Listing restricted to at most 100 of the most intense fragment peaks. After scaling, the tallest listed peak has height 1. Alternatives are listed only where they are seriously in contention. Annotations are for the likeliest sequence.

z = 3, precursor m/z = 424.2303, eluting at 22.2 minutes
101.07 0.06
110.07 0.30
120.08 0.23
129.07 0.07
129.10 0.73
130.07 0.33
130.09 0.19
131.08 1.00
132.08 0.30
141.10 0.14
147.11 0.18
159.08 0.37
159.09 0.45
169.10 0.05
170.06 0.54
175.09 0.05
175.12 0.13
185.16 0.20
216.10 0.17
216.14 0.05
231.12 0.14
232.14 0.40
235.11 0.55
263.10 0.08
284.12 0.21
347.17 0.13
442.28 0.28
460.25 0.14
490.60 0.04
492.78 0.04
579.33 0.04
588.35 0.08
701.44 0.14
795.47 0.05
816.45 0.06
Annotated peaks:
* 175.12 = y1 +R
* 232.14 = y2 +G
* 347.17 = y3 +N(deam)
* 460.25 = y4 +L
* 588.35 = y5 +K
* 701.44 = y6 +I
* 816.45 = y7 +D
* 492.78 = y9²⁺ +PA
* 159.08 = b2 +SA
* 216.10 = b3 +G
* 131.08 = a2
* 284.12 = int PAD
Top candidate: SAGAPADIKLN(deam)GR - 0.99
Molecular formula: C53H91N17O19
Theoretical neutral mass: 1269.6677 Da
Source protein: Flagellar motor switch protein FliN (fliN, A0AAJ5VCW2)
Position in protein: 180-192
Measured neutral mass: 1269.669 Da

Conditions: The origin of the sample is Microbacterium sp. Recorded for this sample: strain: HG3. Protein digestion was performed with trypsin. Data acquired on Q Exactive HF.